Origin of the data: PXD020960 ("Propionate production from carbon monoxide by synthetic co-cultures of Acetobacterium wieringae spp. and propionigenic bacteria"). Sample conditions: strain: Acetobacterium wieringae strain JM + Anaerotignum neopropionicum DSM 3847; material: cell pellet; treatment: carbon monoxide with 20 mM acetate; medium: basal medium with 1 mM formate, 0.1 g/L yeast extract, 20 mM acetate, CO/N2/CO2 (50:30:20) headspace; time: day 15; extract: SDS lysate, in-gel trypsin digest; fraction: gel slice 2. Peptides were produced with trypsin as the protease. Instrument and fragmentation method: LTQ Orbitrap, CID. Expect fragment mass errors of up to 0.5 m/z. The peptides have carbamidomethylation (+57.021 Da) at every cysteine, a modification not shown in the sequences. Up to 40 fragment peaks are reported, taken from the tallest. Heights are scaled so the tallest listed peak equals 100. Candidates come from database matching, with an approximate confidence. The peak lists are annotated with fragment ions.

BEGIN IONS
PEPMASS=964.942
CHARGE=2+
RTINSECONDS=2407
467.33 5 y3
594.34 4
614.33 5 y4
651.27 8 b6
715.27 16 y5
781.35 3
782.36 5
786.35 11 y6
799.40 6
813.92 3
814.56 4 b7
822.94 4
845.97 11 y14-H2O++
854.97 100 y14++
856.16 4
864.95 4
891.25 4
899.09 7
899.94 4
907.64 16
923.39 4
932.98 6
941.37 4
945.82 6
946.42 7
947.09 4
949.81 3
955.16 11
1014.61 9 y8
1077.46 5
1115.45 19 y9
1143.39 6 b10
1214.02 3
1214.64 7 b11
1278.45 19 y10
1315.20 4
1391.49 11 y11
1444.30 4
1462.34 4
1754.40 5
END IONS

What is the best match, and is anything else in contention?
GYPGYLYTDLATM[+15.9949]YER
Confidence in the match: 0.99
Next best: none

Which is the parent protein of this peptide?
V-type ATP synthase beta chain (ntpB, A0A136WD19, Anaerotignum neopropionicum), residues 272 to 287.

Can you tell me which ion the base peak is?
What appears at m/z 854.97 is y14++, namely the last 14 residues (PGYLYTDLATMYER), charge 2+.